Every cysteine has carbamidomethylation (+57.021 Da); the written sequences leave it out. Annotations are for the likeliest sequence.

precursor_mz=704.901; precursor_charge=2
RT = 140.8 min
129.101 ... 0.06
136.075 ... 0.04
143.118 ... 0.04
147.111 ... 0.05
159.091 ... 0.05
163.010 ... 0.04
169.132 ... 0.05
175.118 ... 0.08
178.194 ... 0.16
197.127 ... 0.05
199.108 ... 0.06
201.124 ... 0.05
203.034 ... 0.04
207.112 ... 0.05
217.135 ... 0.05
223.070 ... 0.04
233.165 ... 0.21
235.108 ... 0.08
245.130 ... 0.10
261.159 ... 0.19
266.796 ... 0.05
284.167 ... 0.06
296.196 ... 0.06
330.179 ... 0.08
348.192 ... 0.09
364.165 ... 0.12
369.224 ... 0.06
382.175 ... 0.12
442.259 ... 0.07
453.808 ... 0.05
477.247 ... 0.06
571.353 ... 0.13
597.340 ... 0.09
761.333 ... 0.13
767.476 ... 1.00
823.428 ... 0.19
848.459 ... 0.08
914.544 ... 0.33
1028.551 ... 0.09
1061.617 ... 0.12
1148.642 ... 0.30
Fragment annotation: y1 +R (175.12), y5 (571.35), y7 +PV (767.48), y8 +F (914.54), y9 +F (1061.62), y10 +S (1148.64), b2 +IF (261.16), b3 +S (348.19), b3-H2O (330.18), b4-H2O (477.25), a2 (233.17), PV-CO internal (169.13), PV internal (197.13), VT internal (201.12), FS-CO internal (207.11), FP-CO internal (217.14), FS internal (235.11), FP internal (245.13), VPV internal (296.20), FSF-H2O internal (364.17), FSF internal (382.18)
Candidate sequences: {"IFSFFPVPVTVR": 0.99}
Modified residues: none; Formula: C71H105N15O15; Calculated monoisotopic mass: 1407.7915 Da; Intensity explained: 69%; Bond coverage: 6 of 11; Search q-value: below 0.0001; Protein: Mineralization regulator ANKH (ANKH, Q9HCJ1); Taxon: Homo sapiens; Precursor neutral mass: 1407.787 Da

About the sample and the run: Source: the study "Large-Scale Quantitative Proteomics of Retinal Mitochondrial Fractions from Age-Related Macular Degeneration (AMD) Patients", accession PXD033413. The origin of the sample is Homo sapiens. The sample: material: retinal pigment epithelium, organelle-enriched fraction; clinical group: no AMD (Minnesota Grading System stage 1). The enzyme used for digestion was trypsin. Acquisition was done on Orbitrap Fusion Lumos.